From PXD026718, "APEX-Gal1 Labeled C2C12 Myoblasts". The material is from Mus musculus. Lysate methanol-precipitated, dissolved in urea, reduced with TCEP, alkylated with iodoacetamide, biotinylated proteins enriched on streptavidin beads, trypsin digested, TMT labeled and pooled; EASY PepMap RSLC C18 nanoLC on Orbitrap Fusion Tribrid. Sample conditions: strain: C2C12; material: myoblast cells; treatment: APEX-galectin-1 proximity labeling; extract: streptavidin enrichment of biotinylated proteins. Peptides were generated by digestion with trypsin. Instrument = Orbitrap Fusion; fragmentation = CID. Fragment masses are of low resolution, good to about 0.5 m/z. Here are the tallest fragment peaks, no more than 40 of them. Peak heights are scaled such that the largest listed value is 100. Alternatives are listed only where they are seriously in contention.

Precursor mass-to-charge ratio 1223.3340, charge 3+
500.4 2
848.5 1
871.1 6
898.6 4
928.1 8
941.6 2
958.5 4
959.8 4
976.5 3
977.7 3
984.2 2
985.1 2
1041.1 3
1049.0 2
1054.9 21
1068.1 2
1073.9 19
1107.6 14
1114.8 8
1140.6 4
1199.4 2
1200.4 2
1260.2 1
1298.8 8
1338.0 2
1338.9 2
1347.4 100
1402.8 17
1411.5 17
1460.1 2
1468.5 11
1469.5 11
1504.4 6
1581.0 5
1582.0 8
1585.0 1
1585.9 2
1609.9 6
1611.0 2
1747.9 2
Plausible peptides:
* YSVTGPGADQPPTGIFIINPISGQLSVTK(+229.16)PLDR: 90%
Monoisotopic mass: 3666.9824 Da
Share of listed intensity explained: 10%
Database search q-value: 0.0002
Taxon: Mus musculus
Observed mass: 3666.980 Da
Stretches of unproven order: Y1-T4, P6-A8, P11-F16, I17-R33
Annotated peaks:
1041.1: y17++
1468.5: y25++
1581.0: y28++
1609.9: y29++
848.5: b9
976.5: b10
941.6: y6-NH3